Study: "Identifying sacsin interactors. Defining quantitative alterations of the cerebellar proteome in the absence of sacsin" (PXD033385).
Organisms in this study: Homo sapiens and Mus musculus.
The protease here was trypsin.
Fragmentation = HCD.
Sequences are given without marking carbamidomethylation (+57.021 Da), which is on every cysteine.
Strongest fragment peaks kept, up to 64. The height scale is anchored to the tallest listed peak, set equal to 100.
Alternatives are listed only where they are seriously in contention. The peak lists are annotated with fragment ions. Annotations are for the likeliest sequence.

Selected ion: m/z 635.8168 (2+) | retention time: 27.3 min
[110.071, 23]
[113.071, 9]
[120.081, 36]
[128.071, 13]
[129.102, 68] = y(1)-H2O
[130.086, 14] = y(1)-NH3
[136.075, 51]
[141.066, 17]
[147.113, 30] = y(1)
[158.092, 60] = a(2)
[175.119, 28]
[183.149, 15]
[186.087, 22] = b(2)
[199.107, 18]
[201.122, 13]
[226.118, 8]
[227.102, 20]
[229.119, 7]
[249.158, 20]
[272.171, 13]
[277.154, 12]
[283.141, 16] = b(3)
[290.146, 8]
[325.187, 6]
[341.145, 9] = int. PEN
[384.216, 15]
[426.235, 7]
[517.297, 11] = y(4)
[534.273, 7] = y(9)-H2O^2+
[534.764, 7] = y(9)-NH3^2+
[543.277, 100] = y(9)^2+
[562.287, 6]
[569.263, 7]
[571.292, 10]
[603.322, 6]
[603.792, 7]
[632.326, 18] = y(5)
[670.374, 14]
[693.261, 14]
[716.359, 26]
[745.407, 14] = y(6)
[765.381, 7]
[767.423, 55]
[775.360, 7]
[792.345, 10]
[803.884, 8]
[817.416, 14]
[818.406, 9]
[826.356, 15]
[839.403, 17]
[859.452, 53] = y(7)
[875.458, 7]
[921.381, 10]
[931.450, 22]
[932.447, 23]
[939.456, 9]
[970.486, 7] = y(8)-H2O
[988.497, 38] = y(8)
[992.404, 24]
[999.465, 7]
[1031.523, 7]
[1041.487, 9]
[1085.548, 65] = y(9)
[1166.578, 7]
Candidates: {"NAPENLDEQIK": 0.99}
Theoretical neutral mass: 1269.6201 Da | Explained intensity: 44% | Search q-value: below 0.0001 | Source protein: Complex I assembly factor ACAD9, mitochondrial (Acad9, Q8JZN5) | Protein positions: 593-603 | Observed mass: 1269.619 Da